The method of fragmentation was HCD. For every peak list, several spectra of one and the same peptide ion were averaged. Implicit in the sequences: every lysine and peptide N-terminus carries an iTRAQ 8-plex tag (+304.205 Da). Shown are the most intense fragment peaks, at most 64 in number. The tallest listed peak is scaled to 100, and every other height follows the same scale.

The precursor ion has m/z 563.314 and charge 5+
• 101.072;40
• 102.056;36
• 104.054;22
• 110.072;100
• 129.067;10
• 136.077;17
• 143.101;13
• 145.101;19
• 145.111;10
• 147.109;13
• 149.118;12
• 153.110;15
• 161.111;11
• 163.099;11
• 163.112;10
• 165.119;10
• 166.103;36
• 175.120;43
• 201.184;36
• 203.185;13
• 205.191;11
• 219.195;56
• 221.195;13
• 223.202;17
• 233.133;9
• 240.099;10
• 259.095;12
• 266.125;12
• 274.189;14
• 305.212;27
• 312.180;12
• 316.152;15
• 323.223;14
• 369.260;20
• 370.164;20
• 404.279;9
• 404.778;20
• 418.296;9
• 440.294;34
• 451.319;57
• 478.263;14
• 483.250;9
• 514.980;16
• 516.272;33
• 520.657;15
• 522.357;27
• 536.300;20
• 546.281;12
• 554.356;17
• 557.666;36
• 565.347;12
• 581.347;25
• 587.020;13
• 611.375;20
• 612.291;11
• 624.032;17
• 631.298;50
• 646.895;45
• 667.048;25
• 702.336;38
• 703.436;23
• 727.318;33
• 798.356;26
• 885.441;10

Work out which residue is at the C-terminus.
Arginine (R)

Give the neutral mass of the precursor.
The calculation (m/z − 1.00728) × 5 returns 2811.534 Da.

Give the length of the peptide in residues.
The peptide has 20 residues.

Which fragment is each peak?
101.072: immonium Q, 102.056: immonium E, 110.072: immonium H, 175.120: y1, 305.212: intact tag, 312.180: y2, 369.260: b1++, 404.778: b2++, 440.294: b3++, 514.980: b9+++, 516.272: y4, 554.356: b5++, 557.666: b10+++, 581.347: b11+++, 611.375: b6++, 624.032: b12+++, 646.895: b7++, 667.048: b13+++, 703.436: b8++

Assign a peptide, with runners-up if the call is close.
KAAIDNAIHQAQELANGFHR
Match confidence: firm

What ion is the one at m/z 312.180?
The peak at m/z 312.180 is assigned to y2, which represents the last 2 residues (HR), charge 1+.

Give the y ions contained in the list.
y1, y2 and y4.

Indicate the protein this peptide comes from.
Uncharacterized protein YggE (yggE, P0ADS6), residues 159 to 178.